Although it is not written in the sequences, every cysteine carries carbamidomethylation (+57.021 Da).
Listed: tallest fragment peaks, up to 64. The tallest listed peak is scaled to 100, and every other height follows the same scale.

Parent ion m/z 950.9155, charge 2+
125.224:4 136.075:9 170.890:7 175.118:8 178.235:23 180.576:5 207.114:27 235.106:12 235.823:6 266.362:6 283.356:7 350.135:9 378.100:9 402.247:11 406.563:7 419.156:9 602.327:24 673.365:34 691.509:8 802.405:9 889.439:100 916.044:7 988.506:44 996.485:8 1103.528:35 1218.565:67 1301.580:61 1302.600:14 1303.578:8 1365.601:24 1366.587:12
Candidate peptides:
#1 AYDSVM[Oxidation]DDVSEAAEQVR	secure
Modified residues: oxidation on M6; Molecular formula: C77H121N21O33S; Calculated monoisotopic mass: 1899.8156 Da; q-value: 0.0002; Organism: Trichoplusia ni; Order not fixed by the main ion series: A1-Y2, S4-V5, A13-E14, Q15-V16
Peak annotations:
m/z 889.439: y(8)
m/z 1218.565: y(11)
m/z 988.506: y(9)
m/z 1103.528: y(10)
m/z 673.365: y(6)
m/z 207.114: a(2)
m/z 1365.601: y(12)
m/z 602.327: y(5)
m/z 235.106: b(2)
m/z 402.247: y(3)
m/z 136.075: immonium Y
m/z 802.405: y(7)
m/z 378.100: int(M[Oxidation]DD)
m/z 419.156: b(4)-H2O
m/z 350.135: b(3)
m/z 175.118: y(1)

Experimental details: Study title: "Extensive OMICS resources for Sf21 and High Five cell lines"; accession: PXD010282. Species in the dataset: Spodoptera frugiperda and Trichoplusia ni. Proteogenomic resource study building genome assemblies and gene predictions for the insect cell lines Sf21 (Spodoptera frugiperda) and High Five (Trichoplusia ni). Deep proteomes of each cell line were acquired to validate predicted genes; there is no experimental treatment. Conditions of this sample: strain: High Five; material: cells; extract: tryptic peptides, high pH reversed-phase prefractionated; method: MaxQuant Andromeda peak list, HCD FTMS. The peptides come from proteins digested with trypsin. Processing: isotope clusters collapsed and converted to charge 1; other peaks left as measured.